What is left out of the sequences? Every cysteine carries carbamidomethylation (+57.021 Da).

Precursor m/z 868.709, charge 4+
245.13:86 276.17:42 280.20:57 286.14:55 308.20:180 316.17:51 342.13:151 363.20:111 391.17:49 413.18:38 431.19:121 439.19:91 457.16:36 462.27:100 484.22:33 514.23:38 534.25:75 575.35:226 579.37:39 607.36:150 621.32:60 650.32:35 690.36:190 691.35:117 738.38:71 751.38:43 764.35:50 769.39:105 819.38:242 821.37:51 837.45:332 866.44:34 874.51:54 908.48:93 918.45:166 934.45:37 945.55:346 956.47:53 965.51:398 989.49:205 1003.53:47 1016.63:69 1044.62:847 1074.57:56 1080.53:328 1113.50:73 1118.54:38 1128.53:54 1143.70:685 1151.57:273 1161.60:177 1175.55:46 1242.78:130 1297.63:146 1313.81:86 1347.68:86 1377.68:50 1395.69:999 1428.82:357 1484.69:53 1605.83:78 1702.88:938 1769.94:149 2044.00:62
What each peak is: 363.20 -> y3 +TSR, 462.27 -> y4 +V, 575.35 -> y5 +L, 837.45 -> y7 +FD, 908.48 -> y8 +A, 965.51 -> y9 +G, 1080.53 -> y10 +D, 1151.57 -> y11 +A, 1395.69 -> y13 +PF, 1605.83 -> y15 +PL, 1702.88 -> y16 +P, 2044.00 -> y19 +PDE, 607.36 -> b6, 874.51 -> b9 +PLG, 945.55 -> b10 +A, 1044.62 -> b11 +V, 1143.70 -> b12 +V, 1428.82 -> b15 +VAD, 1769.94 -> b18 +PDE, 1377.68 -> y13-H2O, 579.37 -> a6, 1016.63 -> a11, 245.13 -> internal PF, 286.14 -> internal VAD, 308.20 -> internal PPL, 316.17 -> internal PFA, 342.13 -> internal PDE, 431.19 -> internal PFAD, 439.19 -> internal PDEP, 457.16 -> internal DPDE
Peptide call: ATALLHPLGAVVVADPDEPPLPFADGAFDLVTSR, high
Modified residues: none | Formula: C159H247N39O48 | Share of listed intensity explained: 73% | Cleavages seen: 17 of 33 | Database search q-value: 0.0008 | Neutral mass: 3470.807 Da | Residues whose order the peaks leave open: A1-H6, P7-G9, V13-D15, P16-E18, P20-L21, P22-F23, F28-D29, T32-R34

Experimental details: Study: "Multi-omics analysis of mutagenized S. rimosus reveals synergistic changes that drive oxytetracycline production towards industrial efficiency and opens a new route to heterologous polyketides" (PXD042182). The sample was taken from Streptomyces rimosus subsp. rimosus. Conditions of this sample: material: cells. Protease for the digest: trypsin. MS used: Q Exactive HF. Note that fragments of known charge are reported as if singly charged.